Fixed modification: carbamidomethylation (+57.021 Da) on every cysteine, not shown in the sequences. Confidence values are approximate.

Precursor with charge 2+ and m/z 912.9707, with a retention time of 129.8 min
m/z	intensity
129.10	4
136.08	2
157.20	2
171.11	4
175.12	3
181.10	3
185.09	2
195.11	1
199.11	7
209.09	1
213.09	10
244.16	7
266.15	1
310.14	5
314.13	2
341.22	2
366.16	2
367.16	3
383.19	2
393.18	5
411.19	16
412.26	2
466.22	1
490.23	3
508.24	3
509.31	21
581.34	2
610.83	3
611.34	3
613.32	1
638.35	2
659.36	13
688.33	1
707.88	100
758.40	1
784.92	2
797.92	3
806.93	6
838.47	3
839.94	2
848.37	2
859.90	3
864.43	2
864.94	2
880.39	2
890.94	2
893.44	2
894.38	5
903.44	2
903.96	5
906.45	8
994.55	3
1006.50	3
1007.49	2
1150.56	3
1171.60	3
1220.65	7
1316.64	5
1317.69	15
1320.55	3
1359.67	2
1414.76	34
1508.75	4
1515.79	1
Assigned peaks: 129.10 [y1-H2O] | 171.11 [int PT-CO] | 181.10 [int PT-H2O] | 185.09 [a2] | 195.11 [int PP] | 199.11 [int PT] | 213.09 [b2] | 244.16 [y2] | 266.15 [int PPA] | 310.14 [b3] | 314.13 [int DPT] | 383.19 [a4] | 393.18 [b4-H2O] | 411.19 [b4] | 412.26 [y4] | 490.23 [b5-H2O] | 508.24 [b5] | 509.31 [y5] | 610.83 [y12++] | 638.35 [y6] | 659.36 [y13++] | 707.88 [y14++] | 758.40 [y15++] | 797.92 [y16-H2O++] | 806.93 [y16++] | 838.47 [y8] | 903.96 [precursor-H2O++] | 994.55 [y10] | 1220.65 [y12] | 1316.64 [b13] | 1317.69 [y13] | 1414.76 [y14] | 1515.79 [y15]
Plausible peptides:
1. PDPTPPPEGVSLEPPAPK (99%)
Modifications: none; Theoretical neutral mass: 1823.9305 Da; Error: -2.0 ppm; Bonds covered: 11 of 17; Observed mass: 1823.927 Da; Stretches of unproven order: P1-D2, P7-E8, G9-V10, S11-L12, P15-A16, P17-K18

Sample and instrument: Proteins extracted in 2% SDC with sonication, reduced, alkylated and digested twice with trypsin, desalted on C18 tips; label-free reverse-phase nanoLC (180 min gradient) on a Q Exactive Plus, positive mode, top-10 HCD. Sample details: organism: Synechococcus; treatment: uninfected. The digestion used trypsin. Dissociation method: HCD.